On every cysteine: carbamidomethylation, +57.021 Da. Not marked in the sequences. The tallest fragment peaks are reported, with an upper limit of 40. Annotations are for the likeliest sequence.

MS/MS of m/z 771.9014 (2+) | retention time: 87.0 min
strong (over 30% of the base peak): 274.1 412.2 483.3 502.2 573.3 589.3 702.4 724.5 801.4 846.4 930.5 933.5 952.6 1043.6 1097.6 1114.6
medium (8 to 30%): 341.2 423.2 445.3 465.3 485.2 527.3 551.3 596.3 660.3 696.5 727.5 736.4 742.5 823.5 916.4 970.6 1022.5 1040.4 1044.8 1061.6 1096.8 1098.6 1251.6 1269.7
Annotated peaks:
274.1 → y2
573.3 → y5
702.4 → y6
801.4 → y7
930.5 → y8
1043.6 → y9
1114.6 → y10
742.5 → b8
970.6 → b10
1269.7 → b13
1097.6 → y10-NH3
341.2 → b4-NH3
412.2 → b5-NH3
483.3 → b6-NH3
596.3 → b7-NH3
724.5 → b8-H2O
823.5 → b9-H2O
952.6 → b10-H2O
1251.6 → b13-H2O
1044.8 → y9 M+1
1098.6 → y10-NH3 M+1
ID: QGTAAALEVEPSDVR, 99%
PTMs: none | Chemical formula: C64H107N19O25 | Calculated monoisotopic mass: 1541.7686 Da | Error: +12.8 ppm | Explained intensity: 63% | Bond coverage: 7 of 14 | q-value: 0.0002 | Order not shown by the fragments: Q1-A5, P11-D13, V14-R15

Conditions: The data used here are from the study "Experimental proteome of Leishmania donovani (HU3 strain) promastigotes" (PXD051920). The sample originates from Leishmania donovani. Experimental condition: strain: HU3; material: promastigote cells; time: mid-logarithmic growth phase; medium: RPMI with 10% fetal bovine serum and hemin. The sample was digested using trypsin. MS/MS acquired on LTQ Orbitrap Velos. The fragment scans are low resolution (about ±0.5 m/z).